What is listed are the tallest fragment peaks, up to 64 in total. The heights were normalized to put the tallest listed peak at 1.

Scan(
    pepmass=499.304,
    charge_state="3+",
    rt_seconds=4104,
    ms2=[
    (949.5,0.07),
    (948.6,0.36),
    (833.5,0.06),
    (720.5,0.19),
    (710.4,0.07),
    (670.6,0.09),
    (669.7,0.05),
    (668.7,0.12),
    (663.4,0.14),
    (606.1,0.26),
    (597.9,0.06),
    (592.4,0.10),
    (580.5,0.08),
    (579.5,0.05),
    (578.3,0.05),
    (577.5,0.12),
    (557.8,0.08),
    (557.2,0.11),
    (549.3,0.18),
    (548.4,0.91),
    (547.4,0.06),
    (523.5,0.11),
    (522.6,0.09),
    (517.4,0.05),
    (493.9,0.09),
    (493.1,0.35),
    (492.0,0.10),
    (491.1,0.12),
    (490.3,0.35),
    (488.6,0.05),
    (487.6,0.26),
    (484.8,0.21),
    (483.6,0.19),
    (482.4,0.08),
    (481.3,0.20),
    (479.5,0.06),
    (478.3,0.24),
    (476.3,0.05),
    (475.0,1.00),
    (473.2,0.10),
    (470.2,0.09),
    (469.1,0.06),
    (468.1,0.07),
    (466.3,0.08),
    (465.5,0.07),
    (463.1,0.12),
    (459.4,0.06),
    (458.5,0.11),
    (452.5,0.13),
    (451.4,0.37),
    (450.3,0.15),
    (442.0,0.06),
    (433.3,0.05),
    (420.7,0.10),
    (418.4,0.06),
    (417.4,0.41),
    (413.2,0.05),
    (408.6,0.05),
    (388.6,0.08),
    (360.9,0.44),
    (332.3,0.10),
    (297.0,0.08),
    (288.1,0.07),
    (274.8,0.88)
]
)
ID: [TMTpro]-SSLQLDPK[TMTpro] 0.99
Modified residues: a TMTpro tag on the N-terminus and a TMTpro tag on K8
Formula: C54[13C]14H116N12[15N]4O20
Calculated mass: 1494.8903 Da
Explained intensity: 52%
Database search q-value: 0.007
Organism: Rattus norvegicus
Residues whose order the peaks leave open: S1-L3
Peak identities: {"y1": 451.4, "y2": 548.4, "y2^2": 274.8, "y3": 663.4, "y3^2": 332.3, "b3": 592.4, "b4": 720.5, "b4^2": 360.9, "b5": 833.5, "b5^2": 417.4, "b6": 948.6, "b6^2": 475.0, "b7^2": 523.5, "y1-H2O": 433.3, "y1 M+1": 452.5, "y2 M+1": 549.3, "b6 M+1": 949.5}

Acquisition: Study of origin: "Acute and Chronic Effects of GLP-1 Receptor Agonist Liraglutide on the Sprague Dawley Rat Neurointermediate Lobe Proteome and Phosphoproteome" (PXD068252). Sample from Rattus norvegicus. Sample conditions: material: neurointermediate lobe of pituitary; strain: Sprague Dawley; fraction: 10. The protease used was trypsin. The instrument in this experiment was Orbitrap Fusion Lumos; ions were fragmented by CID. Fragments were measured at unit resolution, so match them within 0.5 m/z.